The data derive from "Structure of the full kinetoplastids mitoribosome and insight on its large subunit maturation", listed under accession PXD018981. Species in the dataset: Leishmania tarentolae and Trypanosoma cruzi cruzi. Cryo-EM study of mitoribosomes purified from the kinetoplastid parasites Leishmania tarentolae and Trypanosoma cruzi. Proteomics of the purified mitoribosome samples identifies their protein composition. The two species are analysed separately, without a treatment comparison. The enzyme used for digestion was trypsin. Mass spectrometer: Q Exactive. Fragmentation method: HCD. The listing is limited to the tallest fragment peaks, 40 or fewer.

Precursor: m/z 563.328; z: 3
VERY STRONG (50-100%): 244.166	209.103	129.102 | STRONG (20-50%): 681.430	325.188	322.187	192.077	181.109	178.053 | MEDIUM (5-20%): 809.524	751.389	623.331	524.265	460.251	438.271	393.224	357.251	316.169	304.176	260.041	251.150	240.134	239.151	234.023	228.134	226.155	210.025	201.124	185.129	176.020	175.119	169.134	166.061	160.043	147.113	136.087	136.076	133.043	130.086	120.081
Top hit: AHLAMVQQKPVQLPK
How sure: 0.99
Modifications: none
Formula: C76H130N22O19S
Monoisotopic mass: 1686.9603 Da
Matched intensity: 71%
Bonds covered: 11 of 14
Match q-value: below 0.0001
Source protein: Uncharacterized protein (LtaPh_3106600, A0A640KP88)
Residues: 466-480
Protein's organism: Leishmania tarentolae
Precursor neutral mass: 1686.962 Da
Order not fixed by the main ion series: A1-H2, P10-Q12
Labelled peaks:
mz,ion
129.102,y1-H2O
130.086,y1-NH3
147.113,y1
181.109,a2
185.129,internal-LA
209.103,b2
226.155,y2-H2O
228.134,internal-VQ
244.166,y2
251.150,internal-HL
304.176,b3-H2O
316.169,internal-LAM
322.187,b3
325.188,internal-PVQ
357.251,y3
393.224,b4
438.271,internal-PVQL
524.265,b5
623.331,b6
681.430,y6
751.389,b7
809.524,y7